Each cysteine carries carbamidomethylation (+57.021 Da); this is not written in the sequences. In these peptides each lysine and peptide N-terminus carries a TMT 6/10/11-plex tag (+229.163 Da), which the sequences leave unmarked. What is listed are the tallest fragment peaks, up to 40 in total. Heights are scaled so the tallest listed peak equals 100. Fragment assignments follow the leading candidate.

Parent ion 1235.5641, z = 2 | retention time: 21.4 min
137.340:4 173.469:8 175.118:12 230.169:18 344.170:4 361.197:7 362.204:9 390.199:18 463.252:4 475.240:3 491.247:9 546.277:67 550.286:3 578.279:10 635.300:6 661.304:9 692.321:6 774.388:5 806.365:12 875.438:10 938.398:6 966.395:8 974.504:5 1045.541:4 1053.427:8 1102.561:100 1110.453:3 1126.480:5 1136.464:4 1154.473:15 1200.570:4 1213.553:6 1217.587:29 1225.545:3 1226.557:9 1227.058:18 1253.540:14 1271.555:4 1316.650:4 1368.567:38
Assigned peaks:
y1 +R 175.118
y2 +W 361.197
y3 +N 475.240
y4 +A 546.277
y5 +D 661.304
y6 +I 774.388
y7 +T 875.438
y8 +V 974.504
y9 +A 1045.541
y10 +G 1102.561
y11 +N[+0.9840] 1217.587
y12 +V 1316.650
b1 +C 390.199
b2 +T 491.247
b3 +S 578.279
b4 +G 635.300
b5 +G 692.321
b6 +N 806.365
b7 +C 966.395
b8 +S 1053.427
b9 +T 1154.473
b10 +V 1253.540
b11 +N[+0.9840] 1368.567
y2-NH3 344.170
y11-NH3 1200.570
b9-H2O 1136.464
a1 362.204
a2 463.252
a3 550.286
a7 938.398
a9 1126.480
a10 1225.545
prec-H2O^2+ 1226.557
prec-NH3^2+ 1227.058
tag ion 230.169
Possible sequences:
1) CTSGGNCSTVN[+0.9840]GAVTIDANWR | 99%
Modified residues: deamidation on N11 | Theoretical neutral mass: 2469.1216 Da | Mass error: -3.2 ppm | Intensity explained: 95% | Bond coverage: 20 of 20 | Protein's organism: Chaetomium thermophilum | Precursor neutral mass: 2469.114 Da

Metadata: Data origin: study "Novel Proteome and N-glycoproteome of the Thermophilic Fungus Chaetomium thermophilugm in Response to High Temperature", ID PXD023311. The sample comes from Thermochaetoides thermophila. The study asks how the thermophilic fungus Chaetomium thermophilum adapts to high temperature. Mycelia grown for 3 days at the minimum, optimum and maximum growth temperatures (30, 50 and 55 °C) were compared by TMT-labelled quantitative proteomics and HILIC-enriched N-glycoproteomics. Experimental condition: strain: CGMCC 3.17990; material: mycelium; medium: CCM medium; time: 3 days growth; temperature: 30, 50 and 55 °C mixed in one TMT set; fraction: 14. The digest was prepared with trypsin. Peptides were fragmented with HCD and the spectra were recorded on Q Exactive Plus.